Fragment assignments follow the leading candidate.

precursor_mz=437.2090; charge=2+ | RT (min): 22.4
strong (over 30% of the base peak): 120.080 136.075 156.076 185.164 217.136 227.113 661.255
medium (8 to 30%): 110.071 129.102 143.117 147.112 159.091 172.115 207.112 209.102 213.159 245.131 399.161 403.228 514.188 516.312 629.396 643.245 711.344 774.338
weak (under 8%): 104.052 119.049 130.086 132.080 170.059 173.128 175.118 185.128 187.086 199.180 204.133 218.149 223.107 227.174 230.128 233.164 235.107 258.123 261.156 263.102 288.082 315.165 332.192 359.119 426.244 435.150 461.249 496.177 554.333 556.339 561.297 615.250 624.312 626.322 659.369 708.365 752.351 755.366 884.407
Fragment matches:
imm. H 110.071
imm. F 120.080
y1 156.076
a2 185.164
y2-18 209.102
b2 213.159
y2 227.113
internal-LF-28 233.164
internal-FD-28 235.107
internal-LF 261.156
internal-FD 263.102
internal-DGD 288.082
internal-DGDA 359.119
y4 399.161
internal-FDGD 435.150
y5-18 496.177
y5 514.188
y6-18 643.245
y6 661.255
y7 774.338
Candidates, best first:
#1 VLFDGDAH (very strong)
Chemical formula: C39H56N10O13 | Theoretical neutral mass: 872.4028 Da | Precursor error: +0.7 ppm | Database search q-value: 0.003 | Observed mass: 872.403 Da

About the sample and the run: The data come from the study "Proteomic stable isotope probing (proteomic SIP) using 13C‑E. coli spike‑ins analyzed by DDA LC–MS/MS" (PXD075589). Benchmarking of proteomic stable isotope probing: peptides from E. coli grown with defined 13C enrichment (2%, 5%, 50%) were spiked into mouse fecal microbiome peptides at 10:1 or 100:1 ratios, in triplicate. The aim was to assess detection and atom% quantification of labeled peptides in a complex community background. Experimental condition: organism: mouse gut microbiome with Escherichia coli spike-in; material: feces peptides spiked with E. coli peptides; treatment: 13C-labeled E. coli peptide spike-in; dose: 50 atom% 13C. Proteolysis: trypsin. The spectra come from Orbitrap Fusion, and fragmentation was by HCD.